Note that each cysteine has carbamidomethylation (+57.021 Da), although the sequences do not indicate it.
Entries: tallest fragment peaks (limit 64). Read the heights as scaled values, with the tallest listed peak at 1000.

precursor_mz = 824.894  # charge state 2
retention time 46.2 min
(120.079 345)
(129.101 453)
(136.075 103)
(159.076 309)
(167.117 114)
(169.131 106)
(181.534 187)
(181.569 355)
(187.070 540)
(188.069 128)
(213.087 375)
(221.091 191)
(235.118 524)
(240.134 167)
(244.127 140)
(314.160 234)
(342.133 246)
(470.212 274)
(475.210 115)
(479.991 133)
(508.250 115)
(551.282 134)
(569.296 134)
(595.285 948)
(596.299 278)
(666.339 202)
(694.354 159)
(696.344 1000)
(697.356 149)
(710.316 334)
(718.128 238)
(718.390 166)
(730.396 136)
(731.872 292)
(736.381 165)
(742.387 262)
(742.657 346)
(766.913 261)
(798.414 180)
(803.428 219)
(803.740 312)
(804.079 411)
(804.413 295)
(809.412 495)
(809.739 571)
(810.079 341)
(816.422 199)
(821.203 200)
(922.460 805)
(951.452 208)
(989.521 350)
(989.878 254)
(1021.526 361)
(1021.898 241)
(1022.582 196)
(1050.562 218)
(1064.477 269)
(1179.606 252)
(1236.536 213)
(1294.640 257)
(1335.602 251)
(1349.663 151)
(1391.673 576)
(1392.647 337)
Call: DAAPDEKVLDSGFRE
Probability: 99%
Molecular formula: C70H109N19O27
Share of listed intensity explained: 35%
From protein: Polymeric immunoglobulin receptor (PIGR, P01833)
Location: 579-593
Precursor neutral mass: 1647.773 Da
Assignments:
(120.079 345) (imm F)
(129.101 453) (?)
(136.075 103) (?)
(159.076 309) (a2)
(167.117 114) (?)
(169.131 106) (?)
(181.534 187) (?)
(181.569 355) (?)
(187.070 540) (b2)
(188.069 128) (?)
(213.087 375) (?)
(221.091 191) (?)
(235.118 524) (?)
(240.134 167) (int AAP)
(244.127 140) (?)
(314.160 234) (?)
(342.133 246) (int PDE)
(470.212 274) (?)
(475.210 115) (?)
(479.991 133) (?)
(508.250 115) (y4)
(551.282 134) (?)
(569.296 134) (int PDEKV)
(595.285 948) (y5)
(596.299 278) (?)
(666.339 202) (?)
(694.354 159) (?)
(696.344 1000) (y12++)
(697.356 149) (?)
(710.316 334) (y6)
(718.128 238) (?)
(718.390 166) (?)
(730.396 136) (?)
(731.872 292) (y13++)
(736.381 165) (?)
(742.387 262) (?)
(742.657 346) (?)
(766.913 261) (?)
(798.414 180) (?)
(803.428 219) (?)
(803.740 312) (?)
(804.079 411) (?)
(804.413 295) (?)
(809.412 495) (?)
(809.739 571) (?)
(810.079 341) (?)
(816.422 199) (?)
(821.203 200) (?)
(922.460 805) (y8)
(951.452 208) (?)
(989.521 350) (?)
(989.878 254) (?)
(1021.526 361) (?)
(1021.898 241) (?)
(1022.582 196) (?)
(1050.562 218) (y9)
(1064.477 269) (?)
(1179.606 252) (y10)
(1236.536 213) (?)
(1294.640 257) (y11)
(1335.602 251) (?)
(1349.663 151) (?)
(1391.673 576) (y12)
(1392.647 337) (?)

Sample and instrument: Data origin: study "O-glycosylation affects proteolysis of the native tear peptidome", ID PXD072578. Sampled organism(s): Homo sapiens. The sample: material: tear fluid; extract: endogenous peptides (10 kDa filtrate). Data were acquired on peptides that had not been treated with a protease. Spectra were recorded on Orbitrap Eclipse using HCD fragmentation.